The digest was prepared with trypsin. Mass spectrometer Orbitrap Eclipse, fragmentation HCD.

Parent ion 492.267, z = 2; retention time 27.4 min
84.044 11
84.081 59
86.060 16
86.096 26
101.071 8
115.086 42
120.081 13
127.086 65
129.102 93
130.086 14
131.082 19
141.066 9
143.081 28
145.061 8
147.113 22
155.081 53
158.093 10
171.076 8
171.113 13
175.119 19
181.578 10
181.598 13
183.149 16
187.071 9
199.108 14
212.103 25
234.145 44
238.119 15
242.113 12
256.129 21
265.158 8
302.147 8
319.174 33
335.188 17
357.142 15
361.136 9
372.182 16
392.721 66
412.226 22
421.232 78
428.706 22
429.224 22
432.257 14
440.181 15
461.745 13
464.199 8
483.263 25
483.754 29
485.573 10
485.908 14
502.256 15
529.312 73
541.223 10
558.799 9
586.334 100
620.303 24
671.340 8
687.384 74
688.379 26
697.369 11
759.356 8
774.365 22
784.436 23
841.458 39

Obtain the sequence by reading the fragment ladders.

For the precursor at m/z 492.267 in charge state 2+, the neutral mass is 982.519 Da.

For the y series, read from the C-terminus and start from water plus a proton (19.018):
y1 175.119: +156.101 = R
y3 319.174: +144.055 = a gap (could be G + S, in either order)
y4 432.257: +113.083 = L/I
y5 529.312: +97.055 = P
y6 586.334: +57.022 = G
y7 687.384: +101.050 = T
y8 784.436: +97.052 = P
y9 841.458: +57.022 = G
From the last y ion to the intact peptide (MH+): 142.07 = possibly A + A

These steps get as far as [142.07 Da]GPTGPL[144.055 Da]R, leaving the gaps open. L stands for leucine or isoleucine, which have the same mass.

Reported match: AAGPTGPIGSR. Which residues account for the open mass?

AA accounts for the 142.07 gap (calc. 142.074).
GS accounts for the 144.055 gap (calc. 144.053).
The peptide's calculated mass is 982.520 Da.

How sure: almost certain, 99%
Peak assignments: 86.096 -> imm(L/I), 115.086 -> a2, 127.086 -> internal GP-CO, 143.081 -> b2, 145.061 -> internal GS, 155.081 -> internal GP, 158.093 -> y1-NH3, 171.113 -> internal IG, 175.119 -> y1, 199.108 -> internal PT, 238.119 -> internal GPT-H2O, 256.129 -> internal GPT, 265.158 -> y5(2+), 302.147 -> y3-NH3, 319.174 -> y3, 335.188 -> y7-H2O(2+), 392.721 -> y8(2+), 412.226 -> y9-H2O(2+), 421.232 -> y9(2+), 432.257 -> y4, 483.263 -> precursor-H2O(2+), 483.754 -> precursor-NH3(2+), 529.312 -> y5, 586.334 -> y6, 687.384 -> y7, 784.436 -> y8, 841.458 -> y9